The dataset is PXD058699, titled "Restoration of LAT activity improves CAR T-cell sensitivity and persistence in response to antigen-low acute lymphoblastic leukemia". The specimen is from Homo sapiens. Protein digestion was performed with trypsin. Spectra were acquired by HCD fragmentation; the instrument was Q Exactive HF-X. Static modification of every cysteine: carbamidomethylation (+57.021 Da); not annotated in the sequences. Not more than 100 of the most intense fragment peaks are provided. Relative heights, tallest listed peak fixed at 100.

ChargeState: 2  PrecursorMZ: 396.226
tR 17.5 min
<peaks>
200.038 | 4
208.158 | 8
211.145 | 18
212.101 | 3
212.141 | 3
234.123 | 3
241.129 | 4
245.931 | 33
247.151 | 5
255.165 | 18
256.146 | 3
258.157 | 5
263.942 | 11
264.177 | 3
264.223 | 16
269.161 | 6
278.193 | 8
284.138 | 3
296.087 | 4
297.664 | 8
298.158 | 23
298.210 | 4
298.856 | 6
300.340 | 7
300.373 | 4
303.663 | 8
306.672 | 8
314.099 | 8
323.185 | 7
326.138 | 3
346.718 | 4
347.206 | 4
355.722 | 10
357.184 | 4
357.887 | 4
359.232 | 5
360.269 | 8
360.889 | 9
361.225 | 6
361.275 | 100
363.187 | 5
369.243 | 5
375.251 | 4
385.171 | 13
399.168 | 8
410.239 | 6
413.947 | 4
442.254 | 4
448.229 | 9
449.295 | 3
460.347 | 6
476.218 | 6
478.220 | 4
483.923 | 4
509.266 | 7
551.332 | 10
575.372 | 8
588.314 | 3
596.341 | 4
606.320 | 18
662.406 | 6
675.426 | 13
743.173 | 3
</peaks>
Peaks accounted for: y2 at 264.223, b3-H2O at 314.099, y3 at 361.275, y4 at 460.347, y5 at 575.372, y6 at 662.406
First choice: ESDVPLK[+4.0251]
How sure: 99%
Alternatives: none
Mods: a SILAC label on K7
Calculated monoisotopic mass: 790.4374 Da
Share of listed intensity explained: 26%
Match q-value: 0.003
Protein match: Myeloid-derived growth factor (MYDGF, Q969H8)
Residues whose order the peaks leave open: L6-K7